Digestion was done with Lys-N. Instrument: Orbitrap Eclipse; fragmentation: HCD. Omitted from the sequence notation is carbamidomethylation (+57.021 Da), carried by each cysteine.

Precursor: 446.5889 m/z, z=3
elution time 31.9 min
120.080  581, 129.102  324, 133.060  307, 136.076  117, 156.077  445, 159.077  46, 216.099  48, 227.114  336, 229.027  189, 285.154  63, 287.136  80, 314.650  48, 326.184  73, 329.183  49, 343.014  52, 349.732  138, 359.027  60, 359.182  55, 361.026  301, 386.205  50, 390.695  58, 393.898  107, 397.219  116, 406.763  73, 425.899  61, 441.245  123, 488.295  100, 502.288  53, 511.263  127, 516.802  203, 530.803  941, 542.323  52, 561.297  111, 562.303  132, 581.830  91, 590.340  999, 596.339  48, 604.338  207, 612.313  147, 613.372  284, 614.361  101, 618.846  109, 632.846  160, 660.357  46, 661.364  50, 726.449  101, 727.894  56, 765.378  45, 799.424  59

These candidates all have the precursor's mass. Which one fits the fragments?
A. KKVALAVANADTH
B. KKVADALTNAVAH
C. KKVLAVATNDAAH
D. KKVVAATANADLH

The answer is B, KKVADALTNAVAH. Match counts for b and y ions: 2 for A, 10 for B, 3 for C and 3 for D.

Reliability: 0.99
Fragment assignments: 129.102 -> b2²⁺, 156.077 -> y1, 227.114 -> y2, 285.154 -> internal NAV, 287.136 -> internal TNA, 326.184 -> y3, 329.183 -> internal LTN, 386.205 -> internal TNAV, 397.219 -> y4, 511.263 -> y5, 542.323 -> b5, 596.339 -> b6-NH3, 612.313 -> y6, 613.372 -> b6, 726.449 -> b7